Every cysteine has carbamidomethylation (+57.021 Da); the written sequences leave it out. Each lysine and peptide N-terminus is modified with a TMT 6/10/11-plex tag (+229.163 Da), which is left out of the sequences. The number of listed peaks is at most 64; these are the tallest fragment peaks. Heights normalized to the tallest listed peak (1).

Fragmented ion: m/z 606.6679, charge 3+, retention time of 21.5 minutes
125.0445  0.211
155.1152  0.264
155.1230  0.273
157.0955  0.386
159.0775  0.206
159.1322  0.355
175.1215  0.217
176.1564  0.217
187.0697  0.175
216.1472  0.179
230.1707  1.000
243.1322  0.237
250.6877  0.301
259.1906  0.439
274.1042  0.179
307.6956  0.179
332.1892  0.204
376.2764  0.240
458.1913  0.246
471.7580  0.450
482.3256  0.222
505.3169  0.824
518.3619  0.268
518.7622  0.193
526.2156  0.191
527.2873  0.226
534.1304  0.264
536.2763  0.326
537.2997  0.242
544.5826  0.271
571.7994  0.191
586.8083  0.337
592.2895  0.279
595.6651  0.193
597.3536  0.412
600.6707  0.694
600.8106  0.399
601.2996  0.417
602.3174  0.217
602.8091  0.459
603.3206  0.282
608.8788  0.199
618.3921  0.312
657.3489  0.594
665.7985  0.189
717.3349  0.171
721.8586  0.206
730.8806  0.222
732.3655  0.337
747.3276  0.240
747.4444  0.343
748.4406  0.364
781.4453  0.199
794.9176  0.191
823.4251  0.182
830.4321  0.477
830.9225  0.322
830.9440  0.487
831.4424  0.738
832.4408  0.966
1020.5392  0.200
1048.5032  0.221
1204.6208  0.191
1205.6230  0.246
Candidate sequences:
  IRDPSSGEEIEK, near certain
Modifications: only the fixed ones
Molecular formula: C72[13C]8H134N18[15N]2O27
Monoisotopic mass: 1816.9936 Da
Matched intensity: 40%
Bond coverage: 7 of 11
Protein match: V-type proton ATPase subunit a (HaLaN_27653, A0A6A0A8M0)
Position in protein: 154-165
Residues whose order the peaks leave open: I1-D3, P4-S5, S6-G7
Fragment annotation:
whole tag: 230.1707
int. SGE: 274.1042
b3++: 307.6956
y1+: 376.2764
b7++: 471.7580
b2-NH3+: 482.3256
y2+: 505.3169
b8-H2O++: 527.2873
b8++: 536.2763
b9-NH3++: 592.2895
b3-NH3+: 597.3536
p-H2O+++: 600.6707
b9++: 600.8106
y9++: 602.8091
y3+: 618.3921
b10++: 657.3489
b11++: 721.8586
y4+: 747.4444
b5-NH3+: 781.4453
y7+: 1020.5392
y9+: 1204.6208
y9+ M+1: 1205.6230

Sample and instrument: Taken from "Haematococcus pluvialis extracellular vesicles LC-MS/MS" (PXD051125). Cleaved with trypsin.